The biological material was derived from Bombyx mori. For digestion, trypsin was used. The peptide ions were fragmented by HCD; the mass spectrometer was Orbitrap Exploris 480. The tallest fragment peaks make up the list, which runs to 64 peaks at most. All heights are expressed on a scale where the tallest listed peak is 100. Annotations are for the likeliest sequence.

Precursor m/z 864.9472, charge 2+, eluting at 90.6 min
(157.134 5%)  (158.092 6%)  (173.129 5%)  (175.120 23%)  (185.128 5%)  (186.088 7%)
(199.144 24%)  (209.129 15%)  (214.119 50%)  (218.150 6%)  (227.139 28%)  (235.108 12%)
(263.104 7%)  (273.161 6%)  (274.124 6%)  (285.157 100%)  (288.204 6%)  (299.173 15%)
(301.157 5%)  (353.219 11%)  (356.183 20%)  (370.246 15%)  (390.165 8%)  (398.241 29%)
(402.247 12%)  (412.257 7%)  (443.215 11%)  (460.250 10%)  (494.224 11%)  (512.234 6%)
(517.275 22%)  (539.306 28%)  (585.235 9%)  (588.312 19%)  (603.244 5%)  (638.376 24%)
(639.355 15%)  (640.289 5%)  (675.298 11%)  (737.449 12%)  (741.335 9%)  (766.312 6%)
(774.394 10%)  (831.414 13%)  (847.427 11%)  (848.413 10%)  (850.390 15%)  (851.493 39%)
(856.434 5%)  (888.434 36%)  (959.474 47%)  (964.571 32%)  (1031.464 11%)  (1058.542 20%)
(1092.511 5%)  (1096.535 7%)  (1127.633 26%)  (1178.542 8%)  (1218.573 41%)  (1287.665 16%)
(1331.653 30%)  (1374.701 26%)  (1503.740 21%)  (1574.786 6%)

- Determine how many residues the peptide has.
  Length: 18 residues.

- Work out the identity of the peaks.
  y2: 218.150
y5: 460.250
y6: 517.275
y7: 588.312
y8: 774.394
y9: 831.414
y10: 888.434
y11: 959.474
y12: 1058.542
y13: 1218.573
y14: 1331.653
b2: 214.119
b3: 285.157
b4: 398.241
a4: 370.246
precursor-NH3++: 856.434
int. AI-CO: 157.134
int. NA-CO: 158.092
int. AI: 185.128
int. NA: 186.088
int. IC[+57.0215]: 274.124
int. NAI: 299.173
int. NAII: 412.257

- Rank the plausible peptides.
  VNAIIC[+57.0215]VAGGWAGGNAAK
Conf.: 0.99

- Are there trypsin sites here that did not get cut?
  Count: 0.

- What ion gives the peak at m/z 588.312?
  Ion: y7. m/z: 588.312. Corresponds to the last 7 residues (AGGNAAK), charge 1+.

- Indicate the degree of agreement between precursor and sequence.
  That is an error of +1.2 ppm, since the calculated m/z is 864.9461.

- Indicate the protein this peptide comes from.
  Dihydropteridine reductase (101742526, A0A8R2M6A5), residues 73 to 90.